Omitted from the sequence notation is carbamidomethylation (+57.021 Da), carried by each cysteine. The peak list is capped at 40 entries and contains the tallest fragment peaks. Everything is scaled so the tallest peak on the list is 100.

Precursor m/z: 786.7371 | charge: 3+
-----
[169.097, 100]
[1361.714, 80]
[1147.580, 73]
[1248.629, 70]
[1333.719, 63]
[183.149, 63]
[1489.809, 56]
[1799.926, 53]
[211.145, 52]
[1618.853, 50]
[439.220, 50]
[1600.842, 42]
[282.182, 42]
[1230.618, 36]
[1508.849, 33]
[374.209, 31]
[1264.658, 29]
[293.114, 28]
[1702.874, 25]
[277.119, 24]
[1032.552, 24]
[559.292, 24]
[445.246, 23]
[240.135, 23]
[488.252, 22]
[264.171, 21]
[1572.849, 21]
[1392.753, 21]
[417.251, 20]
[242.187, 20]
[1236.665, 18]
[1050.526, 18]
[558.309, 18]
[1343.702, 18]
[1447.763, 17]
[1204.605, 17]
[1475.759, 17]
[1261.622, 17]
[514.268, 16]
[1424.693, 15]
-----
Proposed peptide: APIYNPPTAPRPVTDDTLKEY (confidence 90%)
PTMs: none | Calculated monoisotopic mass: 2357.1903 Da | Mass error: -0.4 ppm | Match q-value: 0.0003 | Species: Caenorhabditis elegans | Precursor neutral mass: 2357.189 Da | Residues the ladder does not order: A1-P2, P7-L18, K19-Y21
Marked peaks: 439.220 [y3+], 1702.874 [y15+], 1799.926 [y16+], 169.097 [b2+], 282.182 [b3+], 445.246 [b4+], 559.292 [b5+], 293.114 [y2-H2O+], 264.171 [b3-H2O+], 417.251 [a4+], 374.209 [int(PIY)], 488.252 [int(PIYN)]

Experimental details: Biological source: Caenorhabditis elegans. Experimental condition: strain: syp-4::ha(ie29); gfp::cosa-1(meIs8); genotype: HA-tagged SYP-4, GFP-tagged COSA-1; material: meiotic nuclei from germline; time: young adult (48 hours after L1); medium: peptone-enriched nematode growth medium with E. coli OP50; treatment: bait: anti-HA antibody (SYP-4::HA); extract: anti-HA immunoprecipitation, in-gel digestion. Cleavage enzyme: chymotrypsin.